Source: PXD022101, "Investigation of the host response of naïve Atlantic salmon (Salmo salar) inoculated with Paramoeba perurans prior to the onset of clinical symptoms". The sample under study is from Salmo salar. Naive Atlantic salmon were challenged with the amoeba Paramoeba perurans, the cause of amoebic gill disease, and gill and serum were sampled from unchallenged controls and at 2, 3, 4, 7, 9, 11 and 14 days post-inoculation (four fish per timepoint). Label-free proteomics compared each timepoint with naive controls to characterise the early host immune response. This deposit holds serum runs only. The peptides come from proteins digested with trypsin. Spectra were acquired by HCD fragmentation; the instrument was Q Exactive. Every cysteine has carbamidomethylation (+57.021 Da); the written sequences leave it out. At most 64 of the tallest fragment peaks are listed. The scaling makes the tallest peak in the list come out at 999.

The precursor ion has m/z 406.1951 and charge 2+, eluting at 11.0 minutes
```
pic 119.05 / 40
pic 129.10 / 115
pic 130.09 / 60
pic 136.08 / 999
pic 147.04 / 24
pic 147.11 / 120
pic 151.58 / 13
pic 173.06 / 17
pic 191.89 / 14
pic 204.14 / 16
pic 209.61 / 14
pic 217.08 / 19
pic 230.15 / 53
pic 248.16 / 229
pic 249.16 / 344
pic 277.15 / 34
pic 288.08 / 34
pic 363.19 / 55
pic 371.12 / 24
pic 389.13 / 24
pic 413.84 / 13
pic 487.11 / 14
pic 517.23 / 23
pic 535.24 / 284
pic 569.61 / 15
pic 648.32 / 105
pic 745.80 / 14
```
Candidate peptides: {"YLGDDTK": 0.99}
Modified residues: none; Monoisotopic mass: 810.3759 Da; Cleavages seen: 5 of 6; Organism: Salmo salar; Precursor neutral mass: 810.376 Da
Annotated peaks:
y1-H2O	129.10
y1-NH3	130.09
immonium Y	136.08
y1	147.11
internal-GD	173.06
internal-DT	217.08
y2-H2O	230.15
y2	248.16
a2	249.16
b2	277.15
internal-GDD	288.08
y3	363.19
internal-GDDT	389.13
y5-H2O	517.23
y5	535.24
y6	648.32